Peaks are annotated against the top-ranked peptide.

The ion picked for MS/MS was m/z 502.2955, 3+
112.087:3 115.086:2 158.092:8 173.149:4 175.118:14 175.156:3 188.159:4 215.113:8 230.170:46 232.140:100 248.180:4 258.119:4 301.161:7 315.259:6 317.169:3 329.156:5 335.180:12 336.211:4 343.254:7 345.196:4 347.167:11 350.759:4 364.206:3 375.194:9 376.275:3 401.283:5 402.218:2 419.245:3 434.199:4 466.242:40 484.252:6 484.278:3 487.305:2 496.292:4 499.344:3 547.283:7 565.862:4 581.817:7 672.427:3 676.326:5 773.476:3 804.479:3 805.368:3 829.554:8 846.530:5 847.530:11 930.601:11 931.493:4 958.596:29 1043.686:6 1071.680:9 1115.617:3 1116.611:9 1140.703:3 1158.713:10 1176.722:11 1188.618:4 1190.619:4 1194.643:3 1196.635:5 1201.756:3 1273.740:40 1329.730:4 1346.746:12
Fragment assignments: immonium R-17 = 112.09; y1-17 = 158.09; y1 = 175.12; y2-17 = 215.11; intact tag = 230.17; y2 = 232.14; a1 = 315.26; y3-18 = 329.16; b1 = 343.25; y3 = 347.17; b2(2+) = 350.76; y4 = 434.20; internal-K[+229.1629]E = 487.31; precursor-18(3+) = 496.29; y5 = 547.28; y8(2+) = 581.82; y6 = 676.33; y7 = 805.37; b3 = 829.55; a4 = 930.60; b4 = 958.60; a5 = 1043.69; b5 = 1071.68; b6-18 = 1140.70; b6 = 1158.71; b7 = 1273.74
Candidate: [+229.1629]-IK[+229.1629]EELSN[+0.9840]GR
Confidence: firm
Other candidates: none close
Modifications: a TMT 6/10/11-plex tag on the N-terminus, a TMT 6/10/11-plex tag on K2 and deamidation on N7; Calculated monoisotopic mass: 1503.8663 Da; Share of listed intensity explained: 62%; Bond coverage: 8 of 8; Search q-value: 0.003; Residues the ladder does not order: none

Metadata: Digestion: trypsin. MS used: Orbitrap Fusion Lumos.